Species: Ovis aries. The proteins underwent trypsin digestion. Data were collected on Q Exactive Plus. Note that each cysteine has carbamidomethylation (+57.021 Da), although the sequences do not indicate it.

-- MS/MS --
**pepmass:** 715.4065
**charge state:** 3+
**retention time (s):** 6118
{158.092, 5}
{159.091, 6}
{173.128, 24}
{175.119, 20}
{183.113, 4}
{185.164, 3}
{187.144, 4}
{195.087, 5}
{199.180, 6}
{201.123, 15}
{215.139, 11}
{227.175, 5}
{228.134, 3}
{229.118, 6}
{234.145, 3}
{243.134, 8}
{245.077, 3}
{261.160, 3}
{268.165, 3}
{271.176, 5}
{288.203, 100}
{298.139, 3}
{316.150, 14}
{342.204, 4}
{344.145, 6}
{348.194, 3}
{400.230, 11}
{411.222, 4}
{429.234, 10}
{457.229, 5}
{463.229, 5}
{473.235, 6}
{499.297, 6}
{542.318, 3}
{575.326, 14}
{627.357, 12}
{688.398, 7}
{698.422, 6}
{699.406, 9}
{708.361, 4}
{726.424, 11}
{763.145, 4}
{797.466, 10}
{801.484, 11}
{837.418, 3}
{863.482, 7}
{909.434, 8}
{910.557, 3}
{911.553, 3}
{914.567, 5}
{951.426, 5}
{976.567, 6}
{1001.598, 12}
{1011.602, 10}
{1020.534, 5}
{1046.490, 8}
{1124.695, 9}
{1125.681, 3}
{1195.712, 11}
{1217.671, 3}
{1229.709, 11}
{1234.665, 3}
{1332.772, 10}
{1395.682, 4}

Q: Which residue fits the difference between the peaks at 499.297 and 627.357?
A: The gap equals 128.060 and corresponds to glutamine (Q), which has a residue mass of 128.059.

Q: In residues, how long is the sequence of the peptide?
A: A total of 19 residues.

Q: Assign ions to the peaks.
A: y1 175.119, y5 627.357, y3 400.230, y11 1195.712, a2 215.139, y6 726.424, y7 797.466, y12 1332.772, y9 1011.602, b2 243.134, internal DEV 344.145, y4 499.297, b9 1020.534, internal DEVL 457.229, y1-NH3 158.092, internal EVL 342.204, b11 1234.665

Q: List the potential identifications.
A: IEDEVLIHALTLAVQVPQR 0.98

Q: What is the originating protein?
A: Sperm associated antigen 17 (SPAG17, A0AC11EJ07), residues 44 to 62 (other genes whose proteins hold it: 1).

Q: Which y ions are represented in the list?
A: y1, y3, y4, y5, y6, y7, y9, y11 and y12.

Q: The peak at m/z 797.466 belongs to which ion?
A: mz=797.466; ion=y7; description=the last 7 residues (AVQVPQR), charge 1+